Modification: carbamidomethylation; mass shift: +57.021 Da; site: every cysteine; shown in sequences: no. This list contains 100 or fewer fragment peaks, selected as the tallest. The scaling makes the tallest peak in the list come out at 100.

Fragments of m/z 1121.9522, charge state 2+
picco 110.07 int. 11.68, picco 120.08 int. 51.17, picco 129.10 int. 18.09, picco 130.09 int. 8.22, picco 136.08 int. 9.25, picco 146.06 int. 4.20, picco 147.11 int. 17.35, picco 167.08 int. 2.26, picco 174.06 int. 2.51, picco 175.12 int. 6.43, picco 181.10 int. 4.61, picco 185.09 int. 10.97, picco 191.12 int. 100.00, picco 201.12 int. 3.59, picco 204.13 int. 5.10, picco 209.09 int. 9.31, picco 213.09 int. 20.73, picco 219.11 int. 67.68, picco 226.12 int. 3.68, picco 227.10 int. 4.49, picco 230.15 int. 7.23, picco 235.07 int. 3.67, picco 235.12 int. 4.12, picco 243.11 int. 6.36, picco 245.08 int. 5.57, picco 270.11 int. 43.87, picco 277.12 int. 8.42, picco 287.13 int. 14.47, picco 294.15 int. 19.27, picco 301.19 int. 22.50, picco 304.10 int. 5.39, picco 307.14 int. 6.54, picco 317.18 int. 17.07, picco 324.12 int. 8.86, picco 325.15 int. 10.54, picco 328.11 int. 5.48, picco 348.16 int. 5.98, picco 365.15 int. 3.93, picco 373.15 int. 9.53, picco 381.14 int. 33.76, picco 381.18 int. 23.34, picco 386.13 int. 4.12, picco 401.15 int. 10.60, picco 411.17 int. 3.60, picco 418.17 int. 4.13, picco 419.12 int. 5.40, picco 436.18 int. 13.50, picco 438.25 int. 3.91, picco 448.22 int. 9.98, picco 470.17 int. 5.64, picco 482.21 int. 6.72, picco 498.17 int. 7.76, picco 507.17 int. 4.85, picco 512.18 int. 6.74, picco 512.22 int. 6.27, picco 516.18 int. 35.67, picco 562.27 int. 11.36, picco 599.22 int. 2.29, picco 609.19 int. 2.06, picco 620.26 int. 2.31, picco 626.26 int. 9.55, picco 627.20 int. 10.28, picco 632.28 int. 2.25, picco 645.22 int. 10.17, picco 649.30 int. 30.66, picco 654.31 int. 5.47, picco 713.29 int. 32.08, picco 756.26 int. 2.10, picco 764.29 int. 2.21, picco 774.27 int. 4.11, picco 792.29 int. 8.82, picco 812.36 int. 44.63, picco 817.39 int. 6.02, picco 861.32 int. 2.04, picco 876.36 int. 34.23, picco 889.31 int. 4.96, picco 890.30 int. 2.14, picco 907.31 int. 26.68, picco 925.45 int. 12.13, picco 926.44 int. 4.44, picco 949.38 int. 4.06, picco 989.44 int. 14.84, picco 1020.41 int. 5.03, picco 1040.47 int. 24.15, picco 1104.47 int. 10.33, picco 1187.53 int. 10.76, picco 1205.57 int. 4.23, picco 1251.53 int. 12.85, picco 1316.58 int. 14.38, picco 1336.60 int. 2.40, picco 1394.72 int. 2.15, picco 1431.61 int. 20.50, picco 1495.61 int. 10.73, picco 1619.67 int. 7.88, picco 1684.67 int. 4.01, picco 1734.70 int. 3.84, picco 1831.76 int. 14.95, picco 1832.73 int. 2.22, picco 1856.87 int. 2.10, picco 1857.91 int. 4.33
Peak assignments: {"F immonium": 120.08, "y1-H2O": 129.10, "y1-NH3": 130.09, "Y immonium": 136.08, "y1": 147.11, "a2": 191.12, "b2": 219.11, "y2-CH4SO": 230.15, "int PDG": 270.11, "y2-NH3": 277.12, "y2": 294.15, "int DGM": 304.10, "y3-CH4SO": 317.18, "b3": 348.16, "int YSN": 365.15, "y3": 381.18, "int PDGM": 401.15, "int DGMD": 419.12, "y4-CH4SO": 448.22, "int DEFD": 507.17, "y4": 512.22, "int PDGMD": 516.18, "y5-CH4SO": 562.27, "y5": 626.26, "int PDGMDE": 645.22, "y6-CH4SO": 649.30, "y6": 713.29, "y7-CH4SO": 812.36, "y7": 876.36, "y8": 989.44, "y9-CH4SO": 1040.47, "y9": 1104.47, "y10": 1251.53, "y11-CH4SO": 1316.58, "y12-CH4SO": 1431.61, "y12": 1495.61, "y14-CH4SO": 1619.67, "y15-CH4SO": 1734.70, "y16-CH4SO": 1831.76}
Best hit: AFEPDGMDEFDIYSNMSM(ox)K, 99%
Modified residues: oxidation on M18
Elemental formula: C96H139N21O35S3
Intensity explained: 65%
Backbone bonds with an ion: 13 of 18
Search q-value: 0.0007
Stretches of unproven order: A1-F2, P4-M7, D8-E9

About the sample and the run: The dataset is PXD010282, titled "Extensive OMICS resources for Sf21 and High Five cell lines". The study's record names Spodoptera frugiperda and Trichoplusia ni. Conditions of this sample: strain: Sf21; material: cells; extract: tryptic peptides, high pH reversed-phase prefractionated; method: MaxQuant Andromeda peak list, HCD FTMS. The protein sample was treated with trypsin for digestion. Note that fragments of known charge are reported as if singly charged.